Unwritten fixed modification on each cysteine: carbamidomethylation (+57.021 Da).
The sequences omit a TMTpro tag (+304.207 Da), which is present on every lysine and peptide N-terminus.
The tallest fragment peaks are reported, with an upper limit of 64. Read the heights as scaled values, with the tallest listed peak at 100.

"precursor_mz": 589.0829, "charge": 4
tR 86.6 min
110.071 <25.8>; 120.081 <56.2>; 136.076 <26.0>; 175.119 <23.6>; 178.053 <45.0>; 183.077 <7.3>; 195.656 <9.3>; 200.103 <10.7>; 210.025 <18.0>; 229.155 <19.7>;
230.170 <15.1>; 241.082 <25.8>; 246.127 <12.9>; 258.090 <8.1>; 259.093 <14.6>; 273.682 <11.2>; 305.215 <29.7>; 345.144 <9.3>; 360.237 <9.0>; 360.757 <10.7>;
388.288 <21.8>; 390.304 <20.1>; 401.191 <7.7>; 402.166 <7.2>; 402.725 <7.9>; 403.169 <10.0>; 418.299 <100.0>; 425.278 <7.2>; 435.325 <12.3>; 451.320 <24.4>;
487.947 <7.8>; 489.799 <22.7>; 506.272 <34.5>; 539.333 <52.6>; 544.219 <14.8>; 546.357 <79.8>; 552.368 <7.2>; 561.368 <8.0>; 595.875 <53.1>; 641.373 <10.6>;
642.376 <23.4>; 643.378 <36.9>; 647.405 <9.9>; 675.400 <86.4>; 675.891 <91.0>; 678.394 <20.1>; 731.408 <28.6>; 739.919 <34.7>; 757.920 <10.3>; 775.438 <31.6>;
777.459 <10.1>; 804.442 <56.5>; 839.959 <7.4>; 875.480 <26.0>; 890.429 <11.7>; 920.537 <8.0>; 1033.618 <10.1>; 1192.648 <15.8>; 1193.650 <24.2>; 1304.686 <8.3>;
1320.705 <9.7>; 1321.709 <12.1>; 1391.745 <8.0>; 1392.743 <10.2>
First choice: IQEEAQCLVEELRK (prob. 99%)
Molecular formula: C89[13C]14H175N23[15N]4O32S
Calculated monoisotopic mass: 2352.2968 Da
Neutral mass: 2352.302 Da
Peaks accounted for: 451.320 = y1 | 360.757 = y3²⁺ | 425.278 = y4²⁺ | 489.799 = y5²⁺ | 539.333 = y6²⁺ | 595.875 = y7²⁺ | 675.891 = y8²⁺ | 739.919 = y9²⁺ | 775.438 = y10²⁺ | 839.959 = y11²⁺ | 418.299 = b1 | 546.357 = b2 | 675.400 = b3 | 804.442 = b4 | 875.480 = b5 | 731.408 = y9-NH3²⁺ | 390.304 = a1 | 647.405 = a3 | 200.103 = int AQ | 241.082 = int EE-H2O | 259.093 = int EE | 305.215 = intact tag

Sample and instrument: The study covers Acyrthosiphon pisum and Mus musculus. Sample details: material: tissue membrane protein fraction (pooled TMT mix of six tissues); tmt channels: kidney, heart, brain, liver, brown adipose tissue, white adipose tissue (2 replicates each), tissue mixture; extract: SDC-ACE enriched de-palmitoylated peptides; method: TMTpro labelling, high pH RP fractionation, Orbitrap Exploris 480, HCD; fraction: high pH fraction 04. Digestion enzyme: trypsin. Fragmentation by HCD.